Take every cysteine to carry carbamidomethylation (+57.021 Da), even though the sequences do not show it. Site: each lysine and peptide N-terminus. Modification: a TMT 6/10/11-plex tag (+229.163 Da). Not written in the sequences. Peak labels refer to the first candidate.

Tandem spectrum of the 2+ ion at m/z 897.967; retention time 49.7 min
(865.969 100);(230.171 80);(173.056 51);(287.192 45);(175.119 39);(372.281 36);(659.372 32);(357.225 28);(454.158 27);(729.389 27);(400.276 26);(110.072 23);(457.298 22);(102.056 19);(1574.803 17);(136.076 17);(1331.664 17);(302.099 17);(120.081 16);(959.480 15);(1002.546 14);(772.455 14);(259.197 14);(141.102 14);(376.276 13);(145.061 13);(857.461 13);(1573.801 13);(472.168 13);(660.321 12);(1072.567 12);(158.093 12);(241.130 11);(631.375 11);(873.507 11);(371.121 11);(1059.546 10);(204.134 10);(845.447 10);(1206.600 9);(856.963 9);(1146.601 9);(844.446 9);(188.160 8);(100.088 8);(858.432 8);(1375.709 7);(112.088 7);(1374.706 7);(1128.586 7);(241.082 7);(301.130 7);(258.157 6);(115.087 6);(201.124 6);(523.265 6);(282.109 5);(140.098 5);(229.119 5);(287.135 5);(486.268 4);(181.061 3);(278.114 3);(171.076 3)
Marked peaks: {"175.119": "y1 +R", "287.192": "b1 +G", "400.276": "b2 +I", "457.298": "b3 +G", "659.372": "b4 +W[Oxidation]", "772.455": "b5 +L", "873.507": "b6 +T", "1002.546": "b7 +E", "1146.601": "b9 +GS", "1374.706": "b11 +VE", "158.093": "y1-NH3", "258.157": "y2-CH4SO", "357.225": "y3-CH4SO", "486.268": "y4-CH4SO", "729.389": "y7-CH4SO", "858.432": "y8-CH4SO", "959.480": "y9-CH4SO", "1072.567": "y10-CH4SO", "1331.664": "y12-CH4SO", "1128.586": "b9-H2O", "259.197": "a1", "372.281": "a2", "631.375": "a4", "865.969": "precursor-CH4SO++", "102.056": "imm. E", "112.088": "imm. R-NH3", "230.171": "cleaved tag", "1375.709": "b11 iso1"}
Suggested sequence: GIGW[Oxidation]LTEGSVEVM[Oxidation]R
ID confidence: high
Share of listed intensity explained: 60%
Backbone bonds with an ion: 10 of 13
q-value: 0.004
Source protein: Nebulin (Neb, A0A571BF58)
Organism: Mus musculus

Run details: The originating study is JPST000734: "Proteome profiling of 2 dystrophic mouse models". The sample derives from Mus musculus. For digestion, trypsin was used. Instrument: Q Exactive, HCD.